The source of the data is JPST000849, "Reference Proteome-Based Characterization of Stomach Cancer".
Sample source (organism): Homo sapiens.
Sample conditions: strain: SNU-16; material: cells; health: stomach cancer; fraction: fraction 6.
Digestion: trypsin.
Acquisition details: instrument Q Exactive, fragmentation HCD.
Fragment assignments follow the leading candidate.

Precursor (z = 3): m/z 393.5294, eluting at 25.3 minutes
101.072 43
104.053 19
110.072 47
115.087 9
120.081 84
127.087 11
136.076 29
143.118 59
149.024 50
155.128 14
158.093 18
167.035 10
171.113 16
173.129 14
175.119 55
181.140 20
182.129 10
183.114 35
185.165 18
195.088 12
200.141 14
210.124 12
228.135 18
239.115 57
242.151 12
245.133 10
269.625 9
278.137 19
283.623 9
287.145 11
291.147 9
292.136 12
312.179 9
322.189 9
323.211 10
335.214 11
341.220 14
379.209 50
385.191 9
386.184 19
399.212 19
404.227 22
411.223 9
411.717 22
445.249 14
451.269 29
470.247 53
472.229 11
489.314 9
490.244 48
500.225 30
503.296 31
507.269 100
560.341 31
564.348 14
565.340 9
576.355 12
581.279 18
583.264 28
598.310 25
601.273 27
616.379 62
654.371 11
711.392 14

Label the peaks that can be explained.
175.119 (y1+ +R), 322.189 (y2+ +F), 379.209 (y3+ +G), 507.269 (y4+ +Q), 239.115 (b2+ +TH), 386.184 (b3+ +F), 500.225 (b4+ +N), 601.273 (b5+ +T), 158.093 (y1-NH3+), 490.244 (y4-NH3+), 583.264 (b5-H2O+), 292.136 (b5-H2O++), 472.229 (a4+), 101.072 (Q immonium), 110.072 (H immonium), 120.081 (F immonium)

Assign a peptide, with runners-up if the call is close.
1) THFNTAQGFR [99%]

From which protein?
2'-5'-oligoadenylate synthase 1 (OAS1, P00973), residues 247 to 256.

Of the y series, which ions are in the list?
y1, y2, y3 and y4.